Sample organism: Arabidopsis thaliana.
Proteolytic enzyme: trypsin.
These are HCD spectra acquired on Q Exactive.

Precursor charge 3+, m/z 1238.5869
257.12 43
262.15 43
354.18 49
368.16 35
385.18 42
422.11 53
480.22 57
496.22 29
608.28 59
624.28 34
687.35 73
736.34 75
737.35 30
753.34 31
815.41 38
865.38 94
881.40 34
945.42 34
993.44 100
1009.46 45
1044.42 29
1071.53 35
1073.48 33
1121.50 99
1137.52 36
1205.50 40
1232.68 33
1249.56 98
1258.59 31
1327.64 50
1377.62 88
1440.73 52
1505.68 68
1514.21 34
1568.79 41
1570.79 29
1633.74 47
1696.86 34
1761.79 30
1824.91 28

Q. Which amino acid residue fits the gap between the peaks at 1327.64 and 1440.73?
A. The spacing comes out at 113.09. That corresponds to leucine or isoleucine (L/I), residue mass 113.08.

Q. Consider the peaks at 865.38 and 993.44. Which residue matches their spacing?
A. A difference of 128.06 is observed; it matches glutamine (Q), residue mass 128.06.

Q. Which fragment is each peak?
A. y7 at 993.44, y8 at 1121.50, y9 at 1249.56, y6 at 865.38, y10 at 1377.62, y5 at 736.34, b6 at 687.35, y11 at 1505.68, y4 at 608.28, y3 at 480.22, b12 at 1440.73, b11 at 1327.64, internal PQQ at 354.18, y12 at 1633.74, y15 2+ at 1009.46, y2 at 262.15, internal QQ at 257.12, internal QQQ at 385.18, b13 at 1568.79, b7 at 815.41, y17 2+ at 1137.52, b9 at 1071.53, y14 2+ at 945.42, y13 2+ at 881.40, y23 2+ at 1514.21, b14 at 1696.86, y16 2+ at 1073.48, y11 2+ at 753.34, y13 at 1761.79, b15 at 1824.91

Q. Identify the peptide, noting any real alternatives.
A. {"GYPQQIQQQQQLQQQQQQQQQQQEQQW(diox)SR": "90%"}

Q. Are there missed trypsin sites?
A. It has none.

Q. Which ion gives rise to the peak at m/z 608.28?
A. Peak m/z 608.28 -> y4: the last 4 residues (QWSR), charge 1+.

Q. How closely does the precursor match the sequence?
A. The m/z calculates to 1238.5848, so the error is +1.7 ppm.

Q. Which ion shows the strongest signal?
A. m/z 993.44 is assigned as y7, that is, the last 7 residues (QEQQWSR), charge 1+.